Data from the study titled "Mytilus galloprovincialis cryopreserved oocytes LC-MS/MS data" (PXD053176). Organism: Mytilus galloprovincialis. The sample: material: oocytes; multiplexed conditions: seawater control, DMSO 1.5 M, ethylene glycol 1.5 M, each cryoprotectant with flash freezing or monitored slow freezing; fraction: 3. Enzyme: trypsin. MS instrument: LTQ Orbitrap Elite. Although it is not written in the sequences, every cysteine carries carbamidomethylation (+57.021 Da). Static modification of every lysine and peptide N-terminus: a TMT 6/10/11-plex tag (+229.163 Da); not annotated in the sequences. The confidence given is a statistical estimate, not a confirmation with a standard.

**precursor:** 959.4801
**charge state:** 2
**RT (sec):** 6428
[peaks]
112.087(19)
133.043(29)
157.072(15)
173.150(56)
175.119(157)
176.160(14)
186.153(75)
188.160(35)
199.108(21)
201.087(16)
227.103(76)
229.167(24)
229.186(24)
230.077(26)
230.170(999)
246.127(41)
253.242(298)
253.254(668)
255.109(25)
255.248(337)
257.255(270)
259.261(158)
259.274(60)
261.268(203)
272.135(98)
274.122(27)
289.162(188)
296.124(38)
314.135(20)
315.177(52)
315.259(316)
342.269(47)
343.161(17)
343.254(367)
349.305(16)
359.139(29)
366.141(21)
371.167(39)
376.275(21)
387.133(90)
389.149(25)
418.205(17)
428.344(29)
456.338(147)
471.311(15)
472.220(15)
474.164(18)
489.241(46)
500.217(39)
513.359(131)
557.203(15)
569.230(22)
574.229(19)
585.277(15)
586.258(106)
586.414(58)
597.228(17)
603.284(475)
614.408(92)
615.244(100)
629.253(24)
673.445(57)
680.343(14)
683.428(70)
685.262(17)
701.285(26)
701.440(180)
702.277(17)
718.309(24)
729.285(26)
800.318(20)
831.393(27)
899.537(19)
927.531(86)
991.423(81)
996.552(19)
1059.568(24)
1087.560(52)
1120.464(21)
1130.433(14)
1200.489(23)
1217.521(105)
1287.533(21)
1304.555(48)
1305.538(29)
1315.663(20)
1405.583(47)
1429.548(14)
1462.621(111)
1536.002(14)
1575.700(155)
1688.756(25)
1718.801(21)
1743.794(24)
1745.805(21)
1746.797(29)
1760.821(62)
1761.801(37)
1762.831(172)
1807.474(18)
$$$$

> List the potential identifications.
ILGTSPECIDNAENR
Certainty: 99%
Alternative assignments: none in contention

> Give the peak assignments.
112.087  Imm-R-NH3
133.043  Imm-C(cam)
175.119  y(1)
230.170  intact tag
272.135  y(2)-NH3
289.162  y(2)
296.124  internal SPE-H2O
314.135  internal SPE
315.259  a(1)
343.161  internal IDN
343.254  b(1)
387.133  internal PEC
389.149  internal CID
418.205  y(3)
428.344  a(2)
456.338  b(2)
472.220  y(4)-NH3
474.164  internal SPEC
489.241  y(4)
500.217  internal PECI
513.359  b(3)
585.277  y(5)-H2O
586.258  y(5)-NH3
586.414  a(4)
603.284  y(5)
614.408  b(4)
615.244  internal PECID
673.445  a(5)
683.428  b(5)-H2O
701.285  y(6)-NH3
701.440  b(5)
718.309  y(6)
729.285  internal PECIDN
831.393  y(7)
899.537  a(7)
927.531  b(7)
991.423  y(8)
1059.568  a(8)
1087.560  b(8)
1120.464  y(9)
1200.489  y(10)-NH3
1217.521  y(10)
1287.533  y(11)-NH3
1304.555  y(11)
1315.663  b(10)
1462.621  y(13)
1575.700  y(14)

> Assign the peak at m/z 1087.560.
m/z 1087.560 is identified as b(8), representing the first 8 residues (ILGTSPEC), charge 1+.

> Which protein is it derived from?
Multifunctional protein CAD (MGAL_10B027327, A0A8B6FPV1), residues 278 to 292.